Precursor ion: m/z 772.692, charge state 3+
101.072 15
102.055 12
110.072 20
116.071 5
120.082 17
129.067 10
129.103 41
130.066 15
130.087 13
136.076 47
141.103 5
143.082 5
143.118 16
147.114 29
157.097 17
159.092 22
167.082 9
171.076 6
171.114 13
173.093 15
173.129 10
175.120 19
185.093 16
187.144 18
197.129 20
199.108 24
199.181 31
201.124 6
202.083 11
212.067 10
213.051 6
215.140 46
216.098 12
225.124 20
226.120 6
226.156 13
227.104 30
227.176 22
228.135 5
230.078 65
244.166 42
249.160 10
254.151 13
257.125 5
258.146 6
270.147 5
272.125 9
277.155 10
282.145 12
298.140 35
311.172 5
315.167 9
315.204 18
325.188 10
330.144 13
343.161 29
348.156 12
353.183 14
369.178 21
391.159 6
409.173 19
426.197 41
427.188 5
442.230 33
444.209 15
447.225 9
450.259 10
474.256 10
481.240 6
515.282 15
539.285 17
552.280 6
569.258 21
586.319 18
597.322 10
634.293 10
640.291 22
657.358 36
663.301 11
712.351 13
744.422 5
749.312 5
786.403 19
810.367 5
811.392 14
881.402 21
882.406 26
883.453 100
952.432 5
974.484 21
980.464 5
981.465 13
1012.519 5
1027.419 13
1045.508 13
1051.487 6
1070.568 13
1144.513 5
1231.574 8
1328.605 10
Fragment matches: y(1) +K 147.114, y(2) +P 244.166, y(3) +A 315.204, y(5) +AE 515.282, y(5)^2+ 258.146, y(6) +A 586.319, y(7) +A 657.358, y(8) +E 786.403, y(9) +P 883.453, y(9)^2+ 442.230, b(2) +DN 230.078, b(3) +L 343.161, b(4) +T 444.209, y(1)-18 129.103, y(1)-17 130.087, y(2)-18 226.156, b(2)-18 212.067, b(2)-17 213.051, b(4)-18 426.197, b(4)-17 427.188, b(5)-18 539.285, a(2) 202.083, a(3) 315.167, int. EAA 272.125, int. PEA 298.140, int. PEAA 369.178, int. PEAAAE 569.258, imm(E) 102.055, imm(W) 159.092
Best match: DNLTLWTSSDNGEPEAAAEAPK - 99%
Modified residues: none
Elemental formula: C98H150N26O39
Explained intensity: 43%
Bonds covered: 11 of 21
Protein match: DNA damage checkpoint protein rad24 (nfh-1, V5IRL8)
Position in protein: 183-204
Organism: Neurospora crassa
Observed mass: 2315.054 Da

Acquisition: Origin (species): Neurospora crassa. Recorded for this sample: strain: FGSC 2489; genotype: wild type; medium: Vogel's salts, pre-grown on 2% sucrose; treatment: cellobiose; dose: 0.5%; time: 2 minute. Protein cleavage by trypsin. Acquisition instrument: Q Exactive.